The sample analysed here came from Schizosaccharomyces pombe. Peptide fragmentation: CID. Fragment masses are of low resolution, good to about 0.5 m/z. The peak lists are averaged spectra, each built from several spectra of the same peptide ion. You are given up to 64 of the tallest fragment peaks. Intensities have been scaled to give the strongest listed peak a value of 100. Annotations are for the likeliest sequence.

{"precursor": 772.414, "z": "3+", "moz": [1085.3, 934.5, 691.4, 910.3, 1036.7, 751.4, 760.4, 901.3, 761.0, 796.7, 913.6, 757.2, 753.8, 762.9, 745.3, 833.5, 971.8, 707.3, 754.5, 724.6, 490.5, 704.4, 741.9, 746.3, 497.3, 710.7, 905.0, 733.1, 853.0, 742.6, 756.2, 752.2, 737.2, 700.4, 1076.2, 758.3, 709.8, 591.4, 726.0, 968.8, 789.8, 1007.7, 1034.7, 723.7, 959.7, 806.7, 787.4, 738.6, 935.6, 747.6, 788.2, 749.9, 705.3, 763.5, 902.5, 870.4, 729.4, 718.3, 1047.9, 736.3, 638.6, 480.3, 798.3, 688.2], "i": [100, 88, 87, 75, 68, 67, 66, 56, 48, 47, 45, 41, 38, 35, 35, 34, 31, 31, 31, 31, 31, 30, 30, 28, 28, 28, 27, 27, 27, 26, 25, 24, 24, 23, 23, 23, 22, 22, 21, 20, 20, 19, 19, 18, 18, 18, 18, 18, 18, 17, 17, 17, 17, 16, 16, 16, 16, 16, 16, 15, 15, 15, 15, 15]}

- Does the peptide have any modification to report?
  Yes, the peptide is modified: carbamidomethylation on C9.

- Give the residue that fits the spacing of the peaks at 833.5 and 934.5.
  Gap: 101.0 | Match: threonine (T) | Residue mass: 101.0

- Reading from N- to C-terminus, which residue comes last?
  It is lysine (K).

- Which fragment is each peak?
  591.4 y(5) | 704.4 y(6) +L | 833.5 y(7) +E | 934.5 y(8) +T | 638.6 y(11)^2+ +NNL | 688.2 y(12)^2+ +V | 796.7 y(14)^2+ +GC(cam) | 853.0 y(15)^2+ +L | 910.3 y(16)^2+ +N | 959.7 y(17)^2+ +V | 497.3 b(5) | 691.4 b(13)^2+ | 741.9 b(14)^2+ +T | 806.7 b(15)^2+ +E | 913.6 b(17)^2+ +LT | 1034.7 b(19)^2+ +EL | 1085.3 b(20)^2+ +T | 480.3 b(5)-NH3 | 763.5 b(8)-H2O | 1076.2 b(20)-H2O^2+ | 705.3 y(6) isotope | 935.6 y(8) isotope

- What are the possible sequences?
  GILNVNLGC(cam)VNNLTELTELTK (near certain, 99%)

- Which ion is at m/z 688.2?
  m/z 688.2 is assigned as y(12)^2+, that is, the last 12 residues (VNNLTELTELTK), charge 2+.

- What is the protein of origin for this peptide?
  Uncharacterized protein C962.01 (SPCC962.01, O14065), residues 625 to 645.

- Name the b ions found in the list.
  b5, b13, b14, b15, b17, b19 and b20.

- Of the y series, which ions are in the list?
  y5, y6, y7, y8, y11, y12, y14, y15, y16 and y17.